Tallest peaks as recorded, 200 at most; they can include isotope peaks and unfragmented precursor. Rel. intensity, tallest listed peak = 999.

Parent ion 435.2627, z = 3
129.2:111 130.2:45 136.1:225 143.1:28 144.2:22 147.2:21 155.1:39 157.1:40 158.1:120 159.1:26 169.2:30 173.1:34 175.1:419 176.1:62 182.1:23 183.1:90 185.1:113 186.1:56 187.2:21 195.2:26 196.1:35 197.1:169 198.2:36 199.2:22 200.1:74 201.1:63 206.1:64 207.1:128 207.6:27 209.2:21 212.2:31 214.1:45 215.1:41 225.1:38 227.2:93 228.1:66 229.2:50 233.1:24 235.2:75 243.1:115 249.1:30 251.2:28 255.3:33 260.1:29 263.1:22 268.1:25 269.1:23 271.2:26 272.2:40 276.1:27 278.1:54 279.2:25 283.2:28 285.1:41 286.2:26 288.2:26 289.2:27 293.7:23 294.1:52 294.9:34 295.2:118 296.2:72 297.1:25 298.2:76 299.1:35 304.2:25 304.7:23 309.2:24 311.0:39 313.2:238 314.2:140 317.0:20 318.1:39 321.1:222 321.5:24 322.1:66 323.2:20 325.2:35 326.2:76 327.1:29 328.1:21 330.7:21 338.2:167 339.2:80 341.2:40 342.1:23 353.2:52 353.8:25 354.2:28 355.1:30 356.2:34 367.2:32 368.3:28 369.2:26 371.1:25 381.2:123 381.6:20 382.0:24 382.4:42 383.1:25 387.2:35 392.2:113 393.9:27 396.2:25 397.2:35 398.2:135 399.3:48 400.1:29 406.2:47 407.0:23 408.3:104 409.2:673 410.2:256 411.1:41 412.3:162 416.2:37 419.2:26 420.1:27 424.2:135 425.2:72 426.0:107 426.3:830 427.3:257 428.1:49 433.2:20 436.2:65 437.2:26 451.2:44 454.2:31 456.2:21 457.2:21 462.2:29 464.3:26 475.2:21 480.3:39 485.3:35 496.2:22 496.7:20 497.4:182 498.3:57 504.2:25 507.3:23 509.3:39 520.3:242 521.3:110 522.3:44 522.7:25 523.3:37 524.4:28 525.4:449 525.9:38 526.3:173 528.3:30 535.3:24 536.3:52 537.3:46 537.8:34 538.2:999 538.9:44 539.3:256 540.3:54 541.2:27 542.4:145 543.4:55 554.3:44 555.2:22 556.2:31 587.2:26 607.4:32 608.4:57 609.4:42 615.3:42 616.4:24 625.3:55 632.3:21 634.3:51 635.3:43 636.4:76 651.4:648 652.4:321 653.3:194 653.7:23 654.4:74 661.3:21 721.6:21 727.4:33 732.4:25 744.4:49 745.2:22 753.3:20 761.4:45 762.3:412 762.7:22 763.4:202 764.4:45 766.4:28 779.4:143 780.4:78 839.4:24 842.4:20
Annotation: 175.1 y1, 338.2 y2, 409.2 y3, 538.2 y4, 651.4 y5, 779.4 y6, 200.1 b2, 313.2 b3, 426.3 b4, 525.4 b5, 158.1 y1-NH3, 321.1 y2-NH3, 392.2 y3-NH3, 520.3 y4-H2O, 381.2 y6-H2O²⁺, 183.1 b2-NH3, 295.2 b3-H2O, 408.3 b4-H2O, 136.1 imm. Y, 410.2 y3 isotope, 427.3 b4 isotope, 652.4 y5 isotope, 780.4 y6 isotope
Putative peptide: KALLVQLEAYR
How sure: near certain, 99%
Mods: none
Molecular formula: C60H102N16O16
Mass error: +0.2 ppm
Share of listed intensity explained: 44%
Bonds covered: 9 of 10
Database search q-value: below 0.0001
Protein: GDP-L-fucose synthase (fcl, Q118X7)
Residues: 146-156
Precursor neutral mass: 1302.766 Da
Order taken from the database: K1-A2

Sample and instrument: Organism: Trichodesmium erythraeum IMS101. Digestion: trypsin. Recorded on Orbitrap Fusion. Expect fragment mass errors of up to 0.5 m/z.